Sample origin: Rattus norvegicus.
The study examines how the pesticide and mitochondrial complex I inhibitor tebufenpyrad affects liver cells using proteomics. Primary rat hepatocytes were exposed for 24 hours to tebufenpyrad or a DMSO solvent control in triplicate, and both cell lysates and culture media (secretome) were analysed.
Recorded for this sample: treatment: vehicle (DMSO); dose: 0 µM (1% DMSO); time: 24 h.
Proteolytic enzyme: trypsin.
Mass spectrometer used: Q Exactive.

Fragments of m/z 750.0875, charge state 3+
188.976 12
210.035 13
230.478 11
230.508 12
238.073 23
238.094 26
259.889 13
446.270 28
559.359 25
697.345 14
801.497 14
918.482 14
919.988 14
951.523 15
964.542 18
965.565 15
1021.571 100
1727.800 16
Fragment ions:
* 446.270 = y(4)
* 559.359 = y(5)
* 801.497 = y(7)
* 964.542 = y(8)
* 1021.571 = y(9)
* 951.523 = b(9)
Match: VPPKMDIGLYLGYELLSAIR
Probability correct: 90%
Formula: C105H170N24O28S | Monoisotopic mass: 2247.2337 Da | Intensity explained: 52% | Backbone bonds with an ion: 6 of 19 | Measured neutral mass: 2247.241 Da